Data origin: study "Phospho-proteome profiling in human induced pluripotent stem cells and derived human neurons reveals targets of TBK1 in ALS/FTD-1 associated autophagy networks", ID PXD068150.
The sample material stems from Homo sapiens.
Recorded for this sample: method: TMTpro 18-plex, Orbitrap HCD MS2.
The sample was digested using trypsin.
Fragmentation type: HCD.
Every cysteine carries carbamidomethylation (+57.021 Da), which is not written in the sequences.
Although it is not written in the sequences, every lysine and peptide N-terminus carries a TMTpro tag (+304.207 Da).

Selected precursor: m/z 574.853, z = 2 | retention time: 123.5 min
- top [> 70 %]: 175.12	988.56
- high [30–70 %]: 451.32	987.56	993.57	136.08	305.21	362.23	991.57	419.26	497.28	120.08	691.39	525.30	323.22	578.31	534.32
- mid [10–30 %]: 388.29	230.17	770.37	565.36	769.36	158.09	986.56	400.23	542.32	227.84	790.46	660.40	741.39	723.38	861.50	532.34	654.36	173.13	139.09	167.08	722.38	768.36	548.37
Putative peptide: GSELVALR
Confidence: almost certain, 99%
Alternative assignments: none close
PTMs: only the fixed ones
Elemental formula: C44[13C]7H90N12[15N]2O15
Monoisotopic mass: 1147.6886 Da
Intensity explained: 25%
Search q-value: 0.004
Precursor neutral mass: 1147.691 Da
Residues the ladder does not order: S2-E3
Peak annotations:
175.12 y1
362.23 b1
578.31 b3
691.39 b4
790.46 b5
861.50 b6
158.09 y1-NH3
305.21 cleaved tag